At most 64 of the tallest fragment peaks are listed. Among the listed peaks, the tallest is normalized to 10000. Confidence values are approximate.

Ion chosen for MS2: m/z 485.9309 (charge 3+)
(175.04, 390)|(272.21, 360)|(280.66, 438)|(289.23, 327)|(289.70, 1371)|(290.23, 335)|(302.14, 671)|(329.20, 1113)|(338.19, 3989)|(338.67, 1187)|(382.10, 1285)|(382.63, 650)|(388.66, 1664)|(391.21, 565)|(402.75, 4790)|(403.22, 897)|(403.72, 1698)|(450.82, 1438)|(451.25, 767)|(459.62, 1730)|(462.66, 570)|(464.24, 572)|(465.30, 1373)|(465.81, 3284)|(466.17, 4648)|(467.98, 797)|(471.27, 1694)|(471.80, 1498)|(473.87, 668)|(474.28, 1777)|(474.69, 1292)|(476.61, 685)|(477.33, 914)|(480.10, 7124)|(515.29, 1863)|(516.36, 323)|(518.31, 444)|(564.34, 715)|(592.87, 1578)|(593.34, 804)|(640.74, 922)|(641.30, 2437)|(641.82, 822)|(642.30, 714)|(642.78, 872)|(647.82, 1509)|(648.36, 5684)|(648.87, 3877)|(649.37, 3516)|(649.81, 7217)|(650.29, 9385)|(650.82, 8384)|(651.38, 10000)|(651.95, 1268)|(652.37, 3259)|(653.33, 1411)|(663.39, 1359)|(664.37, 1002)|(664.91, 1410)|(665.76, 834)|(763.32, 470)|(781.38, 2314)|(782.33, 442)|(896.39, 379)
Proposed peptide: [+304.2071]-VRDEHWGPR [99%]
Formula: C58[13C]7H99N19[15N]2O17
Calculated monoisotopic mass: 1454.7703 Da
Mass error: +0.4 ppm
Explained intensity: 24%
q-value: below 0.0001
Protein match: 2-amino-4-hydroxy-6-hydroxymethyldihydropteridine diphosphokinase (KY5_4455c, A0A291QDD3)
Protein's organism: Streptomyces formicae
Precursor neutral mass: 1454.771 Da
Peak assignments:
ion	m/z
parent-H2O^3	480.10
b4^2	402.75
b3^2	338.19
b8^2	641.30
y6	781.38
y4	515.29
b5^2	471.27
b7^2	592.87
y3	329.20
b6^2	564.34
y6^2	391.21
y6 M+1	782.33
b2^2	280.66
y1	175.04
y7	896.39
y2	272.21
y4 M+1	516.36

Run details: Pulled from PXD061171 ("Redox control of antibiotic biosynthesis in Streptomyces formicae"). The sample is from Streptomyces formicae. Conditions of this sample: material: whole-cell biomass; medium: SFM agar; time: 5 days growth. Enzyme: trypsin. Note that the data were acquired on Orbitrap Eclipse with CID fragmentation. MS2 resolution: low (0.5 m/z tolerance).